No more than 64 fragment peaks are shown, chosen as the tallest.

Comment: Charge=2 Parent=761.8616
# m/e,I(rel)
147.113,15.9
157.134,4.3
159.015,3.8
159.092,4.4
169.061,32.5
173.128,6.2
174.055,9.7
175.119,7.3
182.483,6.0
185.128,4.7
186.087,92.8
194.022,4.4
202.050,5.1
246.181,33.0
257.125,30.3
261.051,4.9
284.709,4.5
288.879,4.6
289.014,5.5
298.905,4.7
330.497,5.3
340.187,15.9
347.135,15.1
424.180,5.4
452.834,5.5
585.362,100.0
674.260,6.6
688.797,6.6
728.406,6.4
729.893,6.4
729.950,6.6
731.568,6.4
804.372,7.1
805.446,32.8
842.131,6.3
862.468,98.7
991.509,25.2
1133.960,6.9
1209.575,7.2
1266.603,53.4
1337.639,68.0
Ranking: {"GQAGW[Dioxidation]EGGYPEIVK": "highly likely, 90%"}
Elemental formula: C68H99N17O23
Calculated mass: 1521.7100 Da
Share of listed intensity explained: 81%
Cleavages seen: 9 of 13
Source protein: RNA cytosine C(5)-methyltransferase NSUN2 (Nsun2, Q1HFZ0)
Precursor neutral mass: 1521.709 Da
Order not shown by the fragments: G1-Q2, G8-Y9, P10-I12
Marked peaks:
m/z 147.113: y1
m/z 159.092: immonium W
m/z 169.061: b2-NH3
m/z 186.087: b2
m/z 246.181: y2
m/z 257.125: b3
m/z 340.187: int PEI
m/z 347.135: int AGW[Dioxidation]
m/z 585.362: y5
m/z 805.446: y7
m/z 862.468: y8
m/z 991.509: y9
m/z 1209.575: y10
m/z 1266.603: y11
m/z 1337.639: y12

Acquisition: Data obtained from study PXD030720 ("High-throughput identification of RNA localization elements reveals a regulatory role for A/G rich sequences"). The biological material was derived from Mus musculus. Recorded for this sample: material: RNA pull-down eluate from differentiated neuronal cell lysate; extract: desthiobiotinylated RNA affinity purification. Protease used: trypsin. Measurements were performed with Q Exactive HF as the instrument. Charge deconvolution was applied to those fragments whose charge was readable.